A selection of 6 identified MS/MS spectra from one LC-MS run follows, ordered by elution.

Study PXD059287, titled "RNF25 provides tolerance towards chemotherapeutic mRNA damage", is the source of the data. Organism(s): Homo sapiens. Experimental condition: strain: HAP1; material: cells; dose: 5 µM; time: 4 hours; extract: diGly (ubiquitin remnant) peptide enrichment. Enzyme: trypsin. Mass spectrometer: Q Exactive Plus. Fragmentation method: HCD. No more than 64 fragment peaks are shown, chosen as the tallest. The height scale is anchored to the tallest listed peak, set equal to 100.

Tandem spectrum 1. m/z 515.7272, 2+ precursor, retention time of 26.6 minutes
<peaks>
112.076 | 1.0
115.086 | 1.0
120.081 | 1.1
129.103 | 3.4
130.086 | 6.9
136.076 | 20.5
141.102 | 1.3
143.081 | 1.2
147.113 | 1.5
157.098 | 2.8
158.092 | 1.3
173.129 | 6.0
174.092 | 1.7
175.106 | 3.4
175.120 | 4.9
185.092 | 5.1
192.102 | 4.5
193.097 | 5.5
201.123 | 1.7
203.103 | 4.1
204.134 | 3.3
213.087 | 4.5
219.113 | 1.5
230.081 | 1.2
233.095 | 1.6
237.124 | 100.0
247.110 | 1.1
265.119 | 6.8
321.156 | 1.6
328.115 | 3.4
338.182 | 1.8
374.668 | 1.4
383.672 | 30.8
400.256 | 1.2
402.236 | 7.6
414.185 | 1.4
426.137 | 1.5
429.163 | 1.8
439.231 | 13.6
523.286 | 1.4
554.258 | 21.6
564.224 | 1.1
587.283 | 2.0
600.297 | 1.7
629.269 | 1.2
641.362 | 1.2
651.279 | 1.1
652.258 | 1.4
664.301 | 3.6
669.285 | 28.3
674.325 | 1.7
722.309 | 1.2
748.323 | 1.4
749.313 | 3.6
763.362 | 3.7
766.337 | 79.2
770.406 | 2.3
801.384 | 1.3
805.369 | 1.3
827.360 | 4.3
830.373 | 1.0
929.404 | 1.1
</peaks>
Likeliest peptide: TYPDDTYR (prob. 0.99)
Explained intensity: 78% | Backbone bonds with an ion: 7 of 7 | Species: Homo sapiens | Measured neutral mass: 1029.440 Da
Marked peaks:
<peaks>
112.076 | 1.0 "none"
115.086 | 1.0 "none"
120.081 | 1.1 "none"
129.103 | 3.4 "none"
130.086 | 6.9 "none"
136.076 | 20.5 "immonium Y"
141.102 | 1.3 "none"
143.081 | 1.2 "none"
147.113 | 1.5 "none"
157.098 | 2.8 "none"
158.092 | 1.3 "y1-NH3"
173.129 | 6.0 "none"
174.092 | 1.7 "none"
175.106 | 3.4 "none"
175.120 | 4.9 "y1"
185.092 | 5.1 "internal-PD-CO"
192.102 | 4.5 "none"
193.097 | 5.5 "none"
201.123 | 1.7 "none"
203.103 | 4.1 "none"
204.134 | 3.3 "none"
213.087 | 4.5 "internal-PD"
219.113 | 1.5 "none"
230.081 | 1.2 "none"
233.095 | 1.6 "none"
237.124 | 100.0 "a2"
247.110 | 1.1 "b2-H2O"
265.119 | 6.8 "b2"
321.156 | 1.6 "y2-NH3"
328.115 | 3.4 "internal-PDD"
338.182 | 1.8 "y2"
374.668 | 1.4 "y6-H2O 2+"
383.672 | 30.8 "y6 2+"
400.256 | 1.2 "none"
402.236 | 7.6 "none"
414.185 | 1.4 "none"
426.137 | 1.5 "none"
429.163 | 1.8 "internal-PDDT"
439.231 | 13.6 "y3"
523.286 | 1.4 "none"
554.258 | 21.6 "y4"
564.224 | 1.1 "none"
587.283 | 2.0 "none"
600.297 | 1.7 "none"
629.269 | 1.2 "none"
641.362 | 1.2 "none"
651.279 | 1.1 "y5-H2O"
652.258 | 1.4 "y5-NH3"
664.301 | 3.6 "none"
669.285 | 28.3 "y5"
674.325 | 1.7 "none"
722.309 | 1.2 "none"
748.323 | 1.4 "y6-H2O"
749.313 | 3.6 "y6-NH3"
763.362 | 3.7 "none"
766.337 | 79.2 "y6"
770.406 | 2.3 "none"
801.384 | 1.3 "none"
805.369 | 1.3 "none"
827.360 | 4.3 "none"
830.373 | 1.0 "none"
929.404 | 1.1 "y7"
</peaks>

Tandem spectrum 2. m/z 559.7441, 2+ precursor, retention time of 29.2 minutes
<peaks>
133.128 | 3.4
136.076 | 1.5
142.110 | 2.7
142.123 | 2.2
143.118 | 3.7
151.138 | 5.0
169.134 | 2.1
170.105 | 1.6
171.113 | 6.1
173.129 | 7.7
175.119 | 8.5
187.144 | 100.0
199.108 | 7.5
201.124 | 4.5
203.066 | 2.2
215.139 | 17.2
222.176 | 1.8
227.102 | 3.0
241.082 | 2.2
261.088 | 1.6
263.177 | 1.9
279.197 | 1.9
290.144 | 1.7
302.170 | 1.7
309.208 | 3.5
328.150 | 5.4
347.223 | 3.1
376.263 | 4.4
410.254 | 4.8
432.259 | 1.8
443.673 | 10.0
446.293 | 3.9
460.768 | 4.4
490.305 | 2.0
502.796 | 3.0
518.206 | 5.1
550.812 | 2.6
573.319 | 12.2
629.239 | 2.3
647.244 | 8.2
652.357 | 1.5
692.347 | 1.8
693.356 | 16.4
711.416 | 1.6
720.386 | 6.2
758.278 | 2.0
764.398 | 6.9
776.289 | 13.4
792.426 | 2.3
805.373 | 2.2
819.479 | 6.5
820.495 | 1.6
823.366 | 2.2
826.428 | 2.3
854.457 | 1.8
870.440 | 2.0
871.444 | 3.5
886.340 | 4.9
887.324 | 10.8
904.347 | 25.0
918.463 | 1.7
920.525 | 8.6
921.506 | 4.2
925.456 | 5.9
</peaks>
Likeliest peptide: TLQEEC[+125.0477]DR (prob. 0.90)
Species: Homo sapiens | Measured neutral mass: 1117.474 Da
Marked peaks:
<peaks>
133.128 | 3.4 "none"
136.076 | 1.5 "none"
142.110 | 2.7 "none"
142.123 | 2.2 "none"
143.118 | 3.7 "none"
151.138 | 5.0 "none"
169.134 | 2.1 "none"
170.105 | 1.6 "none"
171.113 | 6.1 "none"
173.129 | 7.7 "none"
175.119 | 8.5 "y1"
187.144 | 100.0 "a2"
199.108 | 7.5 "none"
201.124 | 4.5 "none"
203.066 | 2.2 "none"
215.139 | 17.2 "b2"
222.176 | 1.8 "none"
227.102 | 3.0 "none"
241.082 | 2.2 "none"
261.088 | 1.6 "none"
263.177 | 1.9 "none"
279.197 | 1.9 "none"
290.144 | 1.7 "y2"
302.170 | 1.7 "none"
309.208 | 3.5 "none"
328.150 | 5.4 "none"
347.223 | 3.1 "none"
376.263 | 4.4 "none"
410.254 | 4.8 "none"
432.259 | 1.8 "none"
443.673 | 10.0 "y6-H2O 2+"
446.293 | 3.9 "none"
460.768 | 4.4 "none"
490.305 | 2.0 "none"
502.796 | 3.0 "none"
518.206 | 5.1 "y3"
550.812 | 2.6 "none"
573.319 | 12.2 "none"
629.239 | 2.3 "y4-H2O"
647.244 | 8.2 "y4"
652.357 | 1.5 "none"
692.347 | 1.8 "none"
693.356 | 16.4 "none"
711.416 | 1.6 "none"
720.386 | 6.2 "none"
758.278 | 2.0 "y5-H2O"
764.398 | 6.9 "none"
776.289 | 13.4 "y5"
792.426 | 2.3 "none"
805.373 | 2.2 "none"
819.479 | 6.5 "none"
820.495 | 1.6 "none"
823.366 | 2.2 "none"
826.428 | 2.3 "none"
854.457 | 1.8 "none"
870.440 | 2.0 "none"
871.444 | 3.5 "none"
886.340 | 4.9 "y6-H2O"
887.324 | 10.8 "y6-NH3"
904.347 | 25.0 "y6"
918.463 | 1.7 "none"
920.525 | 8.6 "none"
921.506 | 4.2 "none"
925.456 | 5.9 "none"
</peaks>

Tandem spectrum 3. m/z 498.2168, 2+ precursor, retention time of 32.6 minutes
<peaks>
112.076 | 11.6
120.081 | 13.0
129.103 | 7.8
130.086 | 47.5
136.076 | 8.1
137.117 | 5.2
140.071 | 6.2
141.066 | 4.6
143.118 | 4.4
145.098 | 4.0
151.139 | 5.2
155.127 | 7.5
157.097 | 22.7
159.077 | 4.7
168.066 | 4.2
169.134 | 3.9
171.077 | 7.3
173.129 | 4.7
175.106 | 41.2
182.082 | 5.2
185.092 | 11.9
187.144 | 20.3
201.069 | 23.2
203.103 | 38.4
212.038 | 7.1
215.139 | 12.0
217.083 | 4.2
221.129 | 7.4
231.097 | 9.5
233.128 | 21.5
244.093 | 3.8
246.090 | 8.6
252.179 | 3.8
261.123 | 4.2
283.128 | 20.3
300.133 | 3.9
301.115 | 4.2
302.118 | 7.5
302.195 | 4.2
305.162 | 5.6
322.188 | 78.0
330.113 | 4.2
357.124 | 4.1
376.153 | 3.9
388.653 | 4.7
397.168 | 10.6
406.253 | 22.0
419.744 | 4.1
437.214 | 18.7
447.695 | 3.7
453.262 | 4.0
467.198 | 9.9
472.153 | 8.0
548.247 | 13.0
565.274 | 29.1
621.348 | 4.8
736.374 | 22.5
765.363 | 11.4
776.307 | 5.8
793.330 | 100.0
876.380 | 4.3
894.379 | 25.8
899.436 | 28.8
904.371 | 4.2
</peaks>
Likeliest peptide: TTC[+125.0477]QDFR (prob. 0.90)
Species: Homo sapiens | Measured neutral mass: 994.419 Da
Marked peaks:
<peaks>
112.076 | 11.6 "none"
120.081 | 13.0 "immonium F"
129.103 | 7.8 "none"
130.086 | 47.5 "none"
136.076 | 8.1 "none"
137.117 | 5.2 "none"
140.071 | 6.2 "none"
141.066 | 4.6 "none"
143.118 | 4.4 "none"
145.098 | 4.0 "none"
151.139 | 5.2 "none"
155.127 | 7.5 "none"
157.097 | 22.7 "none"
159.077 | 4.7 "none"
168.066 | 4.2 "none"
169.134 | 3.9 "none"
171.077 | 7.3 "none"
173.129 | 4.7 "none"
175.106 | 41.2 "a2"
182.082 | 5.2 "none"
185.092 | 11.9 "b2-H2O"
187.144 | 20.3 "none"
201.069 | 23.2 "none"
203.103 | 38.4 "b2"
212.038 | 7.1 "none"
215.139 | 12.0 "none"
217.083 | 4.2 "none"
221.129 | 7.4 "none"
231.097 | 9.5 "none"
233.128 | 21.5 "none"
244.093 | 3.8 "internal-QD"
246.090 | 8.6 "none"
252.179 | 3.8 "none"
261.123 | 4.2 "none"
283.128 | 20.3 "none"
300.133 | 3.9 "none"
301.115 | 4.2 "none"
302.118 | 7.5 "internal-TC[+125.0477]-CO"
302.195 | 4.2 "none"
305.162 | 5.6 "y2-NH3"
322.188 | 78.0 "y2"
330.113 | 4.2 "internal-TC[+125.0477]"
357.124 | 4.1 "internal-C[+125.0477]Q"
376.153 | 3.9 "none"
388.653 | 4.7 "y5-NH3 2+"
397.168 | 10.6 "y5 2+"
406.253 | 22.0 "none"
419.744 | 4.1 "none"
437.214 | 18.7 "y3"
447.695 | 3.7 "y6 2+"
453.262 | 4.0 "none"
467.198 | 9.9 "none"
472.153 | 8.0 "internal-C[+125.0477]QD"
548.247 | 13.0 "y4-NH3"
565.274 | 29.1 "y4"
621.348 | 4.8 "none"
736.374 | 22.5 "none"
765.363 | 11.4 "none"
776.307 | 5.8 "y5-NH3"
793.330 | 100.0 "y5"
876.380 | 4.3 "none"
894.379 | 25.8 "y6"
899.436 | 28.8 "none"
904.371 | 4.2 "none"
</peaks>

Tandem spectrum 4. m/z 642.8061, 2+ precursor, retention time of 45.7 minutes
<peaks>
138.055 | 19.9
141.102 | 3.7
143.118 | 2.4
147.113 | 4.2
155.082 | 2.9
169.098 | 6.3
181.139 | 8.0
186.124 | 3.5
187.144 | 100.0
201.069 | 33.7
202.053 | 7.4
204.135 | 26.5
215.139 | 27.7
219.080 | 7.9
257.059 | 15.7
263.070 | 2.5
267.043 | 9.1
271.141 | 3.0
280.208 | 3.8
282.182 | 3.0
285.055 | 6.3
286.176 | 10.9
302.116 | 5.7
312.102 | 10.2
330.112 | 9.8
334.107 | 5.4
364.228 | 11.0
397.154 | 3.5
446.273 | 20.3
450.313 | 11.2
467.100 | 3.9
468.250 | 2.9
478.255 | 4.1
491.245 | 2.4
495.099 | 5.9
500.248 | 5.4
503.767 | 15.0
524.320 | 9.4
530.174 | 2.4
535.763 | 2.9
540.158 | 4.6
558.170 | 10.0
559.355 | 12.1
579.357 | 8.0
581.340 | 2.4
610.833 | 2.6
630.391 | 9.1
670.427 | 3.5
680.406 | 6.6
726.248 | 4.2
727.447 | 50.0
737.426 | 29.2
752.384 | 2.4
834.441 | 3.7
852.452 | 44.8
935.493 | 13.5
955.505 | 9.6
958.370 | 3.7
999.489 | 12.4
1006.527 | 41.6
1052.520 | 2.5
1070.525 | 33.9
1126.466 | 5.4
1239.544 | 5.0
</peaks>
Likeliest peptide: C[+125.0477]TC[+125.0477]PALK[+114.0429]GK (prob. 0.90)
Species: Homo sapiens | Measured neutral mass: 1283.598 Da
Marked peaks:
<peaks>
138.055 | 19.9 "none"
141.102 | 3.7 "none"
143.118 | 2.4 "none"
147.113 | 4.2 "y1"
155.082 | 2.9 "none"
169.098 | 6.3 "none"
181.139 | 8.0 "none"
186.124 | 3.5 "y2-H2O"
187.144 | 100.0 "none"
201.069 | 33.7 "a1"
202.053 | 7.4 "none"
204.135 | 26.5 "y2"
215.139 | 27.7 "none"
219.080 | 7.9 "none"
257.059 | 15.7 "none"
263.070 | 2.5 "none"
267.043 | 9.1 "none"
271.141 | 3.0 "none"
280.208 | 3.8 "none"
282.182 | 3.0 "internal-PAL"
285.055 | 6.3 "none"
286.176 | 10.9 "none"
302.116 | 5.7 "a2"
312.102 | 10.2 "b2-H2O"
330.112 | 9.8 "b2"
334.107 | 5.4 "none"
364.228 | 11.0 "y6 2+"
397.154 | 3.5 "internal-C[+125.0477]PA"
446.273 | 20.3 "y3"
450.313 | 11.2 "none"
467.100 | 3.9 "none"
468.250 | 2.9 "none"
478.255 | 4.1 "y7 2+"
491.245 | 2.4 "none"
495.099 | 5.9 "none"
500.248 | 5.4 "none"
503.767 | 15.0 "none"
524.320 | 9.4 "internal-PALK[+114.0429]"
530.174 | 2.4 "a3"
535.763 | 2.9 "none"
540.158 | 4.6 "b3-H2O"
558.170 | 10.0 "b3"
559.355 | 12.1 "y4"
579.357 | 8.0 "none"
581.340 | 2.4 "internal-PALK[+114.0429]G"
610.833 | 2.6 "none"
630.391 | 9.1 "y5"
670.427 | 3.5 "none"
680.406 | 6.6 "none"
726.248 | 4.2 "none"
727.447 | 50.0 "y6"
737.426 | 29.2 "none"
752.384 | 2.4 "none"
834.441 | 3.7 "none"
852.452 | 44.8 "none"
935.493 | 13.5 "none"
955.505 | 9.6 "y7"
958.370 | 3.7 "none"
999.489 | 12.4 "none"
1006.527 | 41.6 "none"
1052.520 | 2.5 "none"
1070.525 | 33.9 "none"
1126.466 | 5.4 "none"
1239.544 | 5.0 "none"
</peaks>

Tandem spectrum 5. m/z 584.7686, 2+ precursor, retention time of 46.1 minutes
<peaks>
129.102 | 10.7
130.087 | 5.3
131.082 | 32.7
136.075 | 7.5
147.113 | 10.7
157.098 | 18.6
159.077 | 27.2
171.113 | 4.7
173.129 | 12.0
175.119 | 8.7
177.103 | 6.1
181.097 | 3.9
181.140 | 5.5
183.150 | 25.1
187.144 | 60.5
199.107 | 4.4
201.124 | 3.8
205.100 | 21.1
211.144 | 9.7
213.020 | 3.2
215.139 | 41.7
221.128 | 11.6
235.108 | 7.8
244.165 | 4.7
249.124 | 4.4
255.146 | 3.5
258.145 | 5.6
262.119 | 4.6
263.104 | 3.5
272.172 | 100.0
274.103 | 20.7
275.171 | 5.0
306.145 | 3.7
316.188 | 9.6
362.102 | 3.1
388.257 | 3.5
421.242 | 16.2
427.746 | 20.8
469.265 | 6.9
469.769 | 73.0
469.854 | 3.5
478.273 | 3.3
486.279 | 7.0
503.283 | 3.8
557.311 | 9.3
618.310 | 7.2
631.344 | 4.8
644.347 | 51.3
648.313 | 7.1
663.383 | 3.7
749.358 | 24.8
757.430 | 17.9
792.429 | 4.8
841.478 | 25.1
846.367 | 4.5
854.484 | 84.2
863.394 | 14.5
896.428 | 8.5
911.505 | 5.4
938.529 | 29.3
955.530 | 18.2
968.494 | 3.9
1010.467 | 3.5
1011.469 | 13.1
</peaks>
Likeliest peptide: TGFNMDDLQK (prob. 0.99)
Explained intensity: 16% | Backbone bonds with an ion: 8 of 9 | Species: Homo sapiens | Measured neutral mass: 1167.523 Da
Marked peaks:
<peaks>
129.102 | 10.7 "y1-H2O"
130.087 | 5.3 "y1-NH3"
131.082 | 32.7 "a2"
136.075 | 7.5 "none"
147.113 | 10.7 "y1"
157.098 | 18.6 "none"
159.077 | 27.2 "b2"
171.113 | 4.7 "none"
173.129 | 12.0 "none"
175.119 | 8.7 "none"
177.103 | 6.1 "none"
181.097 | 3.9 "none"
181.140 | 5.5 "none"
183.150 | 25.1 "none"
187.144 | 60.5 "none"
199.107 | 4.4 "none"
201.124 | 3.8 "none"
205.100 | 21.1 "none"
211.144 | 9.7 "none"
213.020 | 3.2 "none"
215.139 | 41.7 "none"
221.128 | 11.6 "none"
235.108 | 7.8 "none"
244.165 | 4.7 "none"
249.124 | 4.4 "none"
255.146 | 3.5 "none"
258.145 | 5.6 "y2-NH3"
262.119 | 4.6 "none"
263.104 | 3.5 "none"
272.172 | 100.0 "none"
274.103 | 20.7 "none"
275.171 | 5.0 "y2"
306.145 | 3.7 "b3"
316.188 | 9.6 "none"
362.102 | 3.1 "none"
388.257 | 3.5 "y3"
421.242 | 16.2 "none"
427.746 | 20.8 "none"
469.265 | 6.9 "none"
469.769 | 73.0 "none"
469.854 | 3.5 "none"
478.273 | 3.3 "none"
486.279 | 7.0 "none"
503.283 | 3.8 "y4"
557.311 | 9.3 "none"
618.310 | 7.2 "y5"
631.344 | 4.8 "none"
644.347 | 51.3 "none"
648.313 | 7.1 "none"
663.383 | 3.7 "none"
749.358 | 24.8 "y6"
757.430 | 17.9 "none"
792.429 | 4.8 "none"
841.478 | 25.1 "none"
846.367 | 4.5 "y7-NH3"
854.484 | 84.2 "none"
863.394 | 14.5 "y7"
896.428 | 8.5 "none"
911.505 | 5.4 "none"
938.529 | 29.3 "none"
955.530 | 18.2 "none"
968.494 | 3.9 "none"
1010.467 | 3.5 "y8"
1011.469 | 13.1 "none"
</peaks>

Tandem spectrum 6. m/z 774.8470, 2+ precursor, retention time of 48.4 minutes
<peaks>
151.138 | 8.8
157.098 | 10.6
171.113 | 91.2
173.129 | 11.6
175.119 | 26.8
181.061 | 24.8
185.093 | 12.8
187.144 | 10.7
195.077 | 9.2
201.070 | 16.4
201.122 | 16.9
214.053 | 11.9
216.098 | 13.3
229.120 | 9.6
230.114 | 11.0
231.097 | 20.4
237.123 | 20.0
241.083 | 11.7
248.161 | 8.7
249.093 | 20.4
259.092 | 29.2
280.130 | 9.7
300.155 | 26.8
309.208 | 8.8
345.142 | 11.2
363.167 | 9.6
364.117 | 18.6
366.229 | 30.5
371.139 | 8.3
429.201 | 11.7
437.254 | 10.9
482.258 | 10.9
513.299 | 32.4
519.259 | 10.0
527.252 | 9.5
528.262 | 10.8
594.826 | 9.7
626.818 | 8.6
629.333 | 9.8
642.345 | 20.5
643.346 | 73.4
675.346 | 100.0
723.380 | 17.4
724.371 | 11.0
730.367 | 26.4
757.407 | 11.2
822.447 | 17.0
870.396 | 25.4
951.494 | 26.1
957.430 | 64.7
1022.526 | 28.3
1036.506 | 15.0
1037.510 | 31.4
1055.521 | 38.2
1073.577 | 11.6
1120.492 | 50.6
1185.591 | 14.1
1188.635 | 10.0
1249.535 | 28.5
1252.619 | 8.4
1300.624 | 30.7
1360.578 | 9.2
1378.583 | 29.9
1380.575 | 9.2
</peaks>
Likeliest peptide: TM[Oxidation]DYAEVSNTFVR (prob. 0.90)
Explained intensity: 16% | Backbone bonds with an ion: 7 of 12 | Species: Homo sapiens | Measured neutral mass: 1547.679 Da
Marked peaks:
<peaks>
151.138 | 8.8 "none"
157.098 | 10.6 "none"
171.113 | 91.2 "none"
173.129 | 11.6 "none"
175.119 | 26.8 "y1"
181.061 | 24.8 "none"
185.093 | 12.8 "b2-CH4SO"
187.144 | 10.7 "none"
195.077 | 9.2 "none"
201.070 | 16.4 "none"
201.122 | 16.9 "none"
214.053 | 11.9 "none"
216.098 | 13.3 "none"
229.120 | 9.6 "none"
230.114 | 11.0 "none"
231.097 | 20.4 "none"
237.123 | 20.0 "none"
241.083 | 11.7 "none"
248.161 | 8.7 "none"
249.093 | 20.4 "b2"
259.092 | 29.2 "none"
280.130 | 9.7 "none"
300.155 | 26.8 "none"
309.208 | 8.8 "none"
345.142 | 11.2 "none"
363.167 | 9.6 "none"
364.117 | 18.6 "b3"
366.229 | 30.5 "none"
371.139 | 8.3 "none"
429.201 | 11.7 "none"
437.254 | 10.9 "none"
482.258 | 10.9 "none"
513.299 | 32.4 "none"
519.259 | 10.0 "none"
527.252 | 9.5 "none"
528.262 | 10.8 "none"
594.826 | 9.7 "none"
626.818 | 8.6 "none"
629.333 | 9.8 "none"
642.345 | 20.5 "none"
643.346 | 73.4 "none"
675.346 | 100.0 "none"
723.380 | 17.4 "y6"
724.371 | 11.0 "none"
730.367 | 26.4 "none"
757.407 | 11.2 "none"
822.447 | 17.0 "y7"
870.396 | 25.4 "none"
951.494 | 26.1 "y8"
957.430 | 64.7 "none"
1022.526 | 28.3 "y9"
1036.506 | 15.0 "none"
1037.510 | 31.4 "none"
1055.521 | 38.2 "none"
1073.577 | 11.6 "none"
1120.492 | 50.6 "none"
1185.591 | 14.1 "y10"
1188.635 | 10.0 "none"
1249.535 | 28.5 "none"
1252.619 | 8.4 "none"
1300.624 | 30.7 "y11"
1360.578 | 9.2 "none"
1378.583 | 29.9 "none"
1380.575 | 9.2 "none"
</peaks>